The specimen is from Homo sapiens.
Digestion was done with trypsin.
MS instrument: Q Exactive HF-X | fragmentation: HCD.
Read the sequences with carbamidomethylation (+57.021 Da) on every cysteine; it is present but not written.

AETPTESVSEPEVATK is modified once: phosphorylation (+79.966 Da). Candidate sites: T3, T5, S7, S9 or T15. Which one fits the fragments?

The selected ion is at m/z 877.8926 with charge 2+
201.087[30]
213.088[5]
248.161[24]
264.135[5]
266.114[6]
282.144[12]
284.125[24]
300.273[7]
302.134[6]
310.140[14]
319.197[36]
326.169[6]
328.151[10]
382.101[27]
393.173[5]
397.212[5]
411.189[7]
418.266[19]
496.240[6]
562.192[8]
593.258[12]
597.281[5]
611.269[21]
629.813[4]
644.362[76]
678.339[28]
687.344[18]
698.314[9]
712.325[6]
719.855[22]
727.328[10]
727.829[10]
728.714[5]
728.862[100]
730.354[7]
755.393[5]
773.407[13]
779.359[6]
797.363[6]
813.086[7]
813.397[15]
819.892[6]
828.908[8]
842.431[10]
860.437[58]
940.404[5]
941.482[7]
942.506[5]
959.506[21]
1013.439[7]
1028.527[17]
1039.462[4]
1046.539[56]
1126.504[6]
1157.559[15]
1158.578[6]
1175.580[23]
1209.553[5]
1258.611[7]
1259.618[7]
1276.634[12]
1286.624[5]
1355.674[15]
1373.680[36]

T3 carries the modification: AET(ph)PTESVSEPEVATK. Fits T3, not T5: b3 at 382.101, y13^2 at 687.344 and y13 at 1373.680. The evidence from b3 at 382.101, y10 at 1046.539 and y13 at 1373.680 fits T3 and not S7. Supporting ion data: y8 at 860.437, y10 at 1046.539 and y13 at 1373.680. Fit: T3, not S9.

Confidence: fairly high, 95%
Peaks accounted for: 248.16 [y2] | 319.20 [y3] | 418.27 [y4] | 644.36 [y6] | 773.41 [y7] | 860.44 [y8] | 959.51 [y9] | 1046.54 [y10] | 1175.58 [y11] | 1276.63 [y12] | 1373.68 [y13] | 687.34 [y13^2] | 201.09 [b2] | 382.10 [b3] | 755.39 [y7-H2O] | 842.43 [y8-H2O] | 1028.53 [y10-H2O] | 1157.56 [y11-H2O] | 1258.61 [y12-H2O] | 629.81 [y12-H2O^2] | 1355.67 [y13-H2O] | 678.34 [y13-H2O^2] | 728.86 [y14-H3PO4^2] | 284.13 [b3-H3PO4] | 562.19 [b5-H2O] | 611.27 [b6-H3PO4] | 797.36 [b8-H3PO4] | 1013.44 [b10-H3PO4] | 828.91 [precursor-H3PO4^2] | 310.14 [internal PTE-H2O] | 326.17 [internal PEV] | 328.15 [internal PTE] | 1259.62 [y12-H2O isotope]